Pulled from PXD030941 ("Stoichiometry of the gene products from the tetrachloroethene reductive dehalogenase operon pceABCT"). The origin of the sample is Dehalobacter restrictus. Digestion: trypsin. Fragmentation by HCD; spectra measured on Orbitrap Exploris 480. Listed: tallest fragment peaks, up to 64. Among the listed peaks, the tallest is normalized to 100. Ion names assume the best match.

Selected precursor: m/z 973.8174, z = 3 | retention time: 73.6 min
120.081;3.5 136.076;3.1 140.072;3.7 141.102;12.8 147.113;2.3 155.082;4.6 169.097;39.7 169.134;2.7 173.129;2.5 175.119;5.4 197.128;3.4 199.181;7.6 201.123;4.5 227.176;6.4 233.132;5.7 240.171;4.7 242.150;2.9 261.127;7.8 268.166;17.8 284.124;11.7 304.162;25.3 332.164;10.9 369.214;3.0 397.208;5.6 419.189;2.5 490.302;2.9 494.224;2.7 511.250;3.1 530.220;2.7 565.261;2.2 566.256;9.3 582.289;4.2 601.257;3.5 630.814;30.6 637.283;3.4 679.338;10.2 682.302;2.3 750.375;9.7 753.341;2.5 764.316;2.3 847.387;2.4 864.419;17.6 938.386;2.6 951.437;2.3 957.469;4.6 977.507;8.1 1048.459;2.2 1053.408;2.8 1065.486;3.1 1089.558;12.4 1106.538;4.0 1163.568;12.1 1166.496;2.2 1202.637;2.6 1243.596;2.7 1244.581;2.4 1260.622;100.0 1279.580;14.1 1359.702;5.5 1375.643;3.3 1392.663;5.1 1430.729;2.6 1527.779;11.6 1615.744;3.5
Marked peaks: 175.119 is y1; 304.162 is y2; 419.189 is y3; 566.256 is y4; 977.507 is y8; 1163.568 is y10; 582.289 is y10^2; 1260.622 is y11; 630.814 is y11^2; 1359.702 is y12; 1430.729 is y13; 1527.779 is y14; 227.176 is b2; 864.419 is b8; 951.437 is b9; 1065.486 is b10; 1279.580 is b12; 1392.663 is b13; 1243.596 is y11-NH3; 847.387 is b8-NH3; 1048.459 is b10-NH3; 1375.643 is b13-NH3; 199.181 is a2; 141.102 is int(PA-CO); 155.082 is int(PG); 169.097 is int(PA); 169.134 is int(VP-CO); 173.129 is int(IS-CO); 197.128 is int(VP); 201.123 is int(IS); 268.166 is int(PAV); 284.124 is int(PGE); 397.208 is int(DIPA); 511.250 is int(PGEIN); 120.081 is imm. F; 136.076 is imm. Y
Candidate: LISSDYANSNVDIPAVPGEINAIFDER - high
Elemental formula: C128H199N33O45 | Theoretical neutral mass: 2918.4298 Da | Mass error: +0.2 ppm | Matched intensity: 76% | Cleavages seen: 15 of 26 | Source protein: CobQ/CobB/MinD/ParA nucleotide binding domain-containing protein (GQ588_09215, A0A857DHH9) | Location: 63-89 | Observed mass: 2918.430 Da